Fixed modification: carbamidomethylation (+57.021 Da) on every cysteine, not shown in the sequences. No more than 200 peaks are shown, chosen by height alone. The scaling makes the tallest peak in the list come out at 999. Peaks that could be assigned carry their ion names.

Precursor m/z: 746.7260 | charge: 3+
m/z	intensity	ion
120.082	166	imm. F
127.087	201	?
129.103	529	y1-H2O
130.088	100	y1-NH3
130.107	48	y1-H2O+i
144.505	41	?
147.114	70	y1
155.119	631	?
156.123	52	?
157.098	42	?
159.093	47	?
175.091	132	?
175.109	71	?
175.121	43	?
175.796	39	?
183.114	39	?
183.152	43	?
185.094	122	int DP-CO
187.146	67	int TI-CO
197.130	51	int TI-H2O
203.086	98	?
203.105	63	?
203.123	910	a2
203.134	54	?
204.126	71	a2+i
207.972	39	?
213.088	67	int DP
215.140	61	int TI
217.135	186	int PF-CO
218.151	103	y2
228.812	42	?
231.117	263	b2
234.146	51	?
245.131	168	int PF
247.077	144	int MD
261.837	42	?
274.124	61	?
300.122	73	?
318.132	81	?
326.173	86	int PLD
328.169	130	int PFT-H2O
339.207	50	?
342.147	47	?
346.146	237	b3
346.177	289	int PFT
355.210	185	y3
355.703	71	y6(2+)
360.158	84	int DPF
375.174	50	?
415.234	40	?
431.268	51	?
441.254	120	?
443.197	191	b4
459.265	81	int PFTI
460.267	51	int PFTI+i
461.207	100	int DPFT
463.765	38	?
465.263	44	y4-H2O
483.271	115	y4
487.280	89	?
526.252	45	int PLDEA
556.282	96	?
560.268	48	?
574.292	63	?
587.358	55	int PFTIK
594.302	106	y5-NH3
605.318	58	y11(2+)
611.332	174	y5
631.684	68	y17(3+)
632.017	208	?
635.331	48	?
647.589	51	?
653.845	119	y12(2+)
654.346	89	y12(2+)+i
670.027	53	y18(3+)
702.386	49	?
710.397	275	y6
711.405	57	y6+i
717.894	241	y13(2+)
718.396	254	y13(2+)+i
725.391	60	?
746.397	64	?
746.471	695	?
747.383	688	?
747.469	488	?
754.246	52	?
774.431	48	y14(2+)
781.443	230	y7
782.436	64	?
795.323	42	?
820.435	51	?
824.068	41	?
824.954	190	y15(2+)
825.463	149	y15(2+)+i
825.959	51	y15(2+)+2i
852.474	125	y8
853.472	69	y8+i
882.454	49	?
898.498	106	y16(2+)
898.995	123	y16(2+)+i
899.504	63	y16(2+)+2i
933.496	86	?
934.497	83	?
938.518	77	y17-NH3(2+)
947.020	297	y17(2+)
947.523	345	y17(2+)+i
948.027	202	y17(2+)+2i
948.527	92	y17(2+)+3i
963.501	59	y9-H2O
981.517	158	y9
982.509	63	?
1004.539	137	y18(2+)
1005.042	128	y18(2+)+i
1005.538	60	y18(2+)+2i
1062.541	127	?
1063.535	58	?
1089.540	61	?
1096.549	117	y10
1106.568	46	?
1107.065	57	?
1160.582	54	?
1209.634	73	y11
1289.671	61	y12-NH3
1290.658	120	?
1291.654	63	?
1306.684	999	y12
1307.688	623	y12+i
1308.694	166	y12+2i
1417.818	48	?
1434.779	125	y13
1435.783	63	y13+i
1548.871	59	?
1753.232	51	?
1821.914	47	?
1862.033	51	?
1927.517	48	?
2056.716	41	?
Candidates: {"VMDPFTIKPLDEAAVQQHAK": "very high, 99%"}
Formula: C100H160N26O30S | Theoretical neutral mass: 2237.1514 Da | Intensity explained: 64% | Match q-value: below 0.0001 | Protein's organism: Trichoplusia ni | Neutral mass: 2237.156 Da | Residues the ladder does not order: V1-M2

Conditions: Source species: Trichoplusia ni. Enzymatic digestion was performed using trypsin. The mass spectrometer used was Orbitrap Exploris 480, with HCD as the fragmentation method.